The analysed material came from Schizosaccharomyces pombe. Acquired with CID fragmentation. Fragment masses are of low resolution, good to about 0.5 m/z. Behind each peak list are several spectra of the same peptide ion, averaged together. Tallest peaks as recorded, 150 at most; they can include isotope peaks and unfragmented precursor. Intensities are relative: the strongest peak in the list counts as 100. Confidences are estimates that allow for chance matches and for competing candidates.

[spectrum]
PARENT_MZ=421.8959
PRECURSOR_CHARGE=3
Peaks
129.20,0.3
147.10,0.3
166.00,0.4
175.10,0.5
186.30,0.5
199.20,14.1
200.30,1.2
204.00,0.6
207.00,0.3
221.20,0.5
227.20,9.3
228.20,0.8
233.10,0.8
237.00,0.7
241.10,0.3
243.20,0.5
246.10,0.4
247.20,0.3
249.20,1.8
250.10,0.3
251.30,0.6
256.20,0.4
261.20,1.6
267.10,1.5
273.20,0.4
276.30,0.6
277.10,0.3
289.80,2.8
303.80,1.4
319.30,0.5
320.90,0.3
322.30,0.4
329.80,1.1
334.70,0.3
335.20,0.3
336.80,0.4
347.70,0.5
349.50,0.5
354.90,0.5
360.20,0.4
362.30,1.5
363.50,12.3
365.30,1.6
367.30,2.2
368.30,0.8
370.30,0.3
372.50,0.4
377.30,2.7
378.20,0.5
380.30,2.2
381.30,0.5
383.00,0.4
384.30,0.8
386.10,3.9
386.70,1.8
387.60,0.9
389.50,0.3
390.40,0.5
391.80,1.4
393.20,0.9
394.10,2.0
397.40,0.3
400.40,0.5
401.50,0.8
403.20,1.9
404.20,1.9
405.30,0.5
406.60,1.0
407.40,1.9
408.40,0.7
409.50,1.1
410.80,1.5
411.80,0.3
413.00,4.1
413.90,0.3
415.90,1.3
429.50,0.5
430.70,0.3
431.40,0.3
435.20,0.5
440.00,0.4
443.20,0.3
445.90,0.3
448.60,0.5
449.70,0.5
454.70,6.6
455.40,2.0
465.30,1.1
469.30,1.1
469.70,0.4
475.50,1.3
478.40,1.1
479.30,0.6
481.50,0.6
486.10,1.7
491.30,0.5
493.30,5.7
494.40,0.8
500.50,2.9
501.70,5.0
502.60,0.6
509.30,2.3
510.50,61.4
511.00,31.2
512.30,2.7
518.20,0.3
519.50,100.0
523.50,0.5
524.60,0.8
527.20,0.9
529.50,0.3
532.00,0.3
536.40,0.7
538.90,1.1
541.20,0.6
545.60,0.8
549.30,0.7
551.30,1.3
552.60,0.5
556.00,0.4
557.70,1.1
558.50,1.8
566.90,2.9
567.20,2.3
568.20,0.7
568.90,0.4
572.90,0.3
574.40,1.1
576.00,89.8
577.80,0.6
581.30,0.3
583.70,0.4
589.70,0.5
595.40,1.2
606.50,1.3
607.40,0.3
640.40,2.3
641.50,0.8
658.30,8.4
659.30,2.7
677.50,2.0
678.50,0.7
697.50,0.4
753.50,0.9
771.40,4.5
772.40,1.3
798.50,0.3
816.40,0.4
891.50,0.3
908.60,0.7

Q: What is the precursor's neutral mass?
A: The m/z less the proton mass (1.00728), all multiplied by 3, is 1262.666 Da.

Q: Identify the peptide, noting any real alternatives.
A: ILEHLFGSYGK
P(correct): 99%
Close rivals: nothing close

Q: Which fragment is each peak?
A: 519.50 (y9^2), 576.00 (y10^2), 510.50 (y9-18^2), 199.20 (a2), 227.20 (b2), 658.30 (y6), 454.70 (y8^2), 493.30 (b4), 771.40 (y7), 386.10 (y7^2), 566.90 (y10-18^2), 659.30 (y6 iso1), 640.40 (y6-18), 367.30 (y3), 772.40 (y7 iso1), 494.40 (b4 iso1), 368.30 (y3 iso1), 641.50 (y6-18 iso1)

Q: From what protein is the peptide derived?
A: U1 small nuclear ribonucleoprotein usp102 (usp102, O74968), residues 45 to 55.